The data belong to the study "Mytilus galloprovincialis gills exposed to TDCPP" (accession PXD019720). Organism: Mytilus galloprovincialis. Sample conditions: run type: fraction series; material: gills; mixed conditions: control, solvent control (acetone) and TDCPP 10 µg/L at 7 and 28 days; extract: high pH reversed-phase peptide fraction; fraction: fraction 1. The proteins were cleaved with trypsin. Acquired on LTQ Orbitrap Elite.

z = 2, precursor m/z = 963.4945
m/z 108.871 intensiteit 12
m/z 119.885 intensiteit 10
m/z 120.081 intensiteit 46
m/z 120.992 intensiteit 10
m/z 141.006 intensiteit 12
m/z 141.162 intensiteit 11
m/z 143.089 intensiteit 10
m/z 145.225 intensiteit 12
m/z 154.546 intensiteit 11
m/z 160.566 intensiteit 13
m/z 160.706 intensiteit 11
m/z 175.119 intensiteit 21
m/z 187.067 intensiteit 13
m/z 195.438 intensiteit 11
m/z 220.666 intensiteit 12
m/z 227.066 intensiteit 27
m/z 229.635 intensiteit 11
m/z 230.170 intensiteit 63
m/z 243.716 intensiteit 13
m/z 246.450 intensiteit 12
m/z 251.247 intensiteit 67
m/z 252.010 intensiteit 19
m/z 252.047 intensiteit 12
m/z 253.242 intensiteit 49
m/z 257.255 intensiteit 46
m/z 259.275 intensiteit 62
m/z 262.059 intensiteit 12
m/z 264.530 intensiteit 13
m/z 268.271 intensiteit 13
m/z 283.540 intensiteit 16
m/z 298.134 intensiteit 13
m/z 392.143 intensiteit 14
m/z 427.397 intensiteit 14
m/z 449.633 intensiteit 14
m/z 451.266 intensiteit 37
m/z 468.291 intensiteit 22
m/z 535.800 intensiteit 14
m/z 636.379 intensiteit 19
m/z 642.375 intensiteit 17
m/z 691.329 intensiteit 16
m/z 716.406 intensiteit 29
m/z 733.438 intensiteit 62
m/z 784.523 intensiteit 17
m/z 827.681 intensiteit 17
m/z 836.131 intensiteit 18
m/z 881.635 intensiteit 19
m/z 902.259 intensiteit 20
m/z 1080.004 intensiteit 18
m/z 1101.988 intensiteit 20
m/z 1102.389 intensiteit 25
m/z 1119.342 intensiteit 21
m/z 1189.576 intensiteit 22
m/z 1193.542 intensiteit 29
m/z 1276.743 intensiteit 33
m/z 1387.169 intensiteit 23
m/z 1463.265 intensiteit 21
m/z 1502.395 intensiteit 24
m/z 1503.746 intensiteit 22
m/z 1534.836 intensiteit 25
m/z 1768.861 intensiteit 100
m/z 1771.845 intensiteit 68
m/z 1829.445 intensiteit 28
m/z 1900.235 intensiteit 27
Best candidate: [Acetyl]-SDFEEGEK[TMT6plex]PPAPPVR (confidence 90%)
Precursor mass error: +0.6 ppm
Intensity explained: 28%
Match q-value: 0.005
From protein: non-specific serine/threonine protein kinase (MGAL_10B034159, A0A8B6E2E6)
Residues: 2-16
Residues whose order the peaks leave open: S1-F3, G6-K8, P10-A11, P12-V14
Fragment annotation:
cleaved tag	230.170
y7	733.438
Imm-F	120.081
y4-NH3	451.266
y10	1276.743
y7-NH3	716.406
b8	1193.542
b2-H2O	227.066
y12	1534.836
y4	468.291
y1	175.119
y6	636.379
b3	392.143